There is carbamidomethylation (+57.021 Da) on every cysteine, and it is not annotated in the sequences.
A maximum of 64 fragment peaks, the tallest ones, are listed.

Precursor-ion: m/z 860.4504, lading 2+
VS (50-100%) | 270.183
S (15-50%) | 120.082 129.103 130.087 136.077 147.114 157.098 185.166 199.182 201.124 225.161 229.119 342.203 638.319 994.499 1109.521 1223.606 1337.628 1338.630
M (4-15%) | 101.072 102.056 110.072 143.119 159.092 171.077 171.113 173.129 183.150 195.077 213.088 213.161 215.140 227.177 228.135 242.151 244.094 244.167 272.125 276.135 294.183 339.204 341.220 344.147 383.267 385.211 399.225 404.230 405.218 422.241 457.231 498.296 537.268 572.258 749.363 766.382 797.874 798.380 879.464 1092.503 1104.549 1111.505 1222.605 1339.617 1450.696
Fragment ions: 147.114 -> y1, 294.183 -> y2, 422.241 -> y3, 537.268 -> y4, 638.319 -> y5, 766.382 -> y6, 879.464 -> y7, 994.499 -> y8, 1109.521 -> y9, 1222.605 -> y10, 1337.628 -> y11, 157.098 -> b2, 270.183 -> b3, 383.267 -> b4, 498.296 -> b5, 130.087 -> y1-NH3, 404.230 -> y3-H2O, 405.218 -> y3-NH3, 1092.503 -> y9-NH3, 129.103 -> a2, 185.166 -> int. VL-CO, 199.182 -> int. LL-CO, 201.124 -> int. LD-CO, 213.161 -> int. VL, 227.177 -> int. LL, 229.119 -> int. LD, 242.151 -> int. LQ, 244.094 -> int. N(+0.98)Q, 276.135 -> int. QF, 342.203 -> int. LLD, 344.147 -> int. DID, 457.231 -> int. LDID, 101.072 -> imm(Q), 120.082 -> imm(F), 1223.606 -> y10 isotope, 1338.630 -> y11 isotope
Possible sequences:
1) GVLLDIDDLQTN(+0.98)QFK [very strong, 98%]
Modifications: deamidation on N12
Chemical formula: C76H122N18O27
Monoisotopic mass: 1718.8727 Da
Share of listed intensity explained: 74%
Cleavages seen: 13 of 14
Organism: Homo sapiens
Observed mass: 1718.886 Da
Residues the ladder does not order: G1-V2

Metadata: The material is from Homo sapiens. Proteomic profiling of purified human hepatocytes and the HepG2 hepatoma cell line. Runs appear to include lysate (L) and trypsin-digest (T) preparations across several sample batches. Sample conditions: method: Q Exactive, LC-MS/MS. Cleaved with trypsin. Method used for fragmentation: HCD.